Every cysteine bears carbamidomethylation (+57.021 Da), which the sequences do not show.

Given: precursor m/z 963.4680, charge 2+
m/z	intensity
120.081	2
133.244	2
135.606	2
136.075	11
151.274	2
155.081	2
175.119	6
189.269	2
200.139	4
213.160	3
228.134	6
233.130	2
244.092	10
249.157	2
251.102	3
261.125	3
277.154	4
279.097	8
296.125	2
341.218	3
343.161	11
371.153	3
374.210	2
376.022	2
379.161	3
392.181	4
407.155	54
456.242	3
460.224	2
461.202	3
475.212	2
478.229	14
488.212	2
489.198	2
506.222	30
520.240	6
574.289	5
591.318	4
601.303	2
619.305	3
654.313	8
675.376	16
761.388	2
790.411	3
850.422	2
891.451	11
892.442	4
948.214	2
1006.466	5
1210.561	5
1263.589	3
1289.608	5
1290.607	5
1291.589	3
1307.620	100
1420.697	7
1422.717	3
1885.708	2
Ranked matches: {"YDQVIPGFDTDATNTLR": "99%"}
Monoisotopic mass: 1924.9167 Da; Cleavages seen: 10 of 16; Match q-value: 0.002; Peptide ends: one end was not made by the enzyme; Residues whose order the peaks leave open: Y1-D2, G7-F8, A12-L16
Peak assignments:
120.081,Imm-F
136.075,Imm-Y
155.081,internal PG
175.119,y1
200.139,internal QV-CO
213.160,internal VI
228.134,internal QV
244.092,internal DQ
251.102,a2
279.097,b2
341.218,internal QVI
343.161,internal DQV
379.161,a3
407.155,b3
456.242,internal DQVI
478.229,a4
488.212,b4-H2O
489.198,b4-NH3
506.222,b4
601.303,b5-H2O
619.305,b5
654.313,y12++
675.376,y6
790.411,y7
891.451,y8
1006.466,y9
1210.561,y11
1289.608,y12-H2O
1290.607,y12-NH3
1307.620,y12
1420.697,y13

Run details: Proteins were subjected to digestion with trypsin. Recorded with HCD fragmentation (instrument: Q Exactive).